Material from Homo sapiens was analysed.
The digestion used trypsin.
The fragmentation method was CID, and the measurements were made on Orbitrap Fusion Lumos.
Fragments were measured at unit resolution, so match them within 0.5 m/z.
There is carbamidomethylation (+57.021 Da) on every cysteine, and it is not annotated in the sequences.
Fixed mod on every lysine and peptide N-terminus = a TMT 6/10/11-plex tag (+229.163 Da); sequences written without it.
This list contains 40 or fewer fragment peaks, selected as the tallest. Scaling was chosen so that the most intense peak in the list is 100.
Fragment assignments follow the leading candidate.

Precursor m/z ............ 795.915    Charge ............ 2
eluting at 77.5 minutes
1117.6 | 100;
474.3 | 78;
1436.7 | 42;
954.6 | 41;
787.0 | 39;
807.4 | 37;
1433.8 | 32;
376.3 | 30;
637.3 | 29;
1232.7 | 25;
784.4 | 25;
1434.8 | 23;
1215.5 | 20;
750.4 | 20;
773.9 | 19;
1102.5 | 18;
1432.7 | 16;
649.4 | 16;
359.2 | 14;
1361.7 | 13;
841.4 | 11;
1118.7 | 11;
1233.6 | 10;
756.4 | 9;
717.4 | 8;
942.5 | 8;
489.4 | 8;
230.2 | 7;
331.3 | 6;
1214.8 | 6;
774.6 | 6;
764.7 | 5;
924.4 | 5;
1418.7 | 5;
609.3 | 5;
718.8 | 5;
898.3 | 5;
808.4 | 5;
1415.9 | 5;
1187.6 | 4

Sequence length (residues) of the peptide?
9 residues.

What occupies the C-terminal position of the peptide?
The residue is lysine (K).

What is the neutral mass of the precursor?
It comes to 1589.815 Da, via (m/z − 1.00728) × 2.

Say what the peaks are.
331.3 a1
359.2 b1
376.3 y1
474.3 b2
489.4 y2
609.3 a3
637.3 b3
649.4 y3
750.4 y4
756.4 a4
784.4 b4
787.0 p-H2O++
807.4 y5
808.4 y5 iso1
841.4 b5
924.4 b6-H2O
942.5 b6
954.6 y6
1102.5 b7
1117.6 y7
1118.7 y7 iso1
1187.6 a8
1214.8 y8-H2O
1215.5 b8
1232.7 y8
1233.6 y8 iso1

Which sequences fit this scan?
EDYFGTCIK 99%

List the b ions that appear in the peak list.
b1, b2, b3, b4, b5, b6, b7 and b8.

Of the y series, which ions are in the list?
y1, y2, y3, y4, y5, y6, y7 and y8.

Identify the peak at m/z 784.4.
The ion at m/z 784.4 is b4, corresponding to the first 4 residues (EDYF), charge 1+.